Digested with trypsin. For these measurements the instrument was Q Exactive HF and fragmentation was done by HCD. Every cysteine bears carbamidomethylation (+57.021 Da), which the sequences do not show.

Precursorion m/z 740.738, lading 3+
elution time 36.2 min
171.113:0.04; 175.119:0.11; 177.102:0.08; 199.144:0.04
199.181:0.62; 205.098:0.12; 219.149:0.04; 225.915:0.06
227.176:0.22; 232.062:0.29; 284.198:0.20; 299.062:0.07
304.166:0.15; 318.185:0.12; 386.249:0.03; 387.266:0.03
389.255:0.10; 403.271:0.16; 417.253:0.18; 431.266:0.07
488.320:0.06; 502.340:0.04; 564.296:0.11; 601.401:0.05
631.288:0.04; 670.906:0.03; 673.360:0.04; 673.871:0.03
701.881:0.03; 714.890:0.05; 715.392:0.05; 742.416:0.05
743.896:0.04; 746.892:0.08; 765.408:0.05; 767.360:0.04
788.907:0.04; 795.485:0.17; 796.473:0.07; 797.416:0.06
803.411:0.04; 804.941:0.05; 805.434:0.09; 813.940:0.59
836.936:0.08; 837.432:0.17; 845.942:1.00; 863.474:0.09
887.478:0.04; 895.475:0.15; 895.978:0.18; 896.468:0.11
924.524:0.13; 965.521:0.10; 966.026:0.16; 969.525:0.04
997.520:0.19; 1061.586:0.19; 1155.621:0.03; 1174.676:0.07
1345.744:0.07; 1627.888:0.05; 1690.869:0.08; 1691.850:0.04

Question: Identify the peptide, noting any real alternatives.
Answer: IIGFVPTM[Oxidation]GNLHEGHLTLVR (confidence 99%)

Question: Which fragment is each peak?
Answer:
* 175.119 = y1
* 488.320 = y4
* 601.401 = y5
* 795.485 = y7
* 924.524 = y8
* 1061.586 = y9
* 1174.676 = y10
* 1345.744 = y12
* 746.892 = y13^2
* 797.416 = y14^2
* 1690.869 = y15
* 845.942 = y15^2
* 895.475 = y16^2
* 997.520 = y18^2
* 227.176 = b2
* 284.198 = b3
* 431.266 = b4
* 714.890 = y13-64^2
* 788.907 = y14-17^2
* 813.940 = y15-64^2
* 836.936 = y15-18^2
* 837.432 = y15-17^2
* 863.474 = y16-64^2
* 965.521 = y18-64^2
* 199.181 = a2
* 403.271 = a4
* 171.113 = int IG
* 177.102 = int GF-28
* 205.098 = int GF
* 304.166 = int GFV
* 318.185 = int IGF
* 417.253 = int IGFV
* 715.392 = y13-64^2+i
* 895.978 = y16^2+i
* 966.026 = y18-64^2+i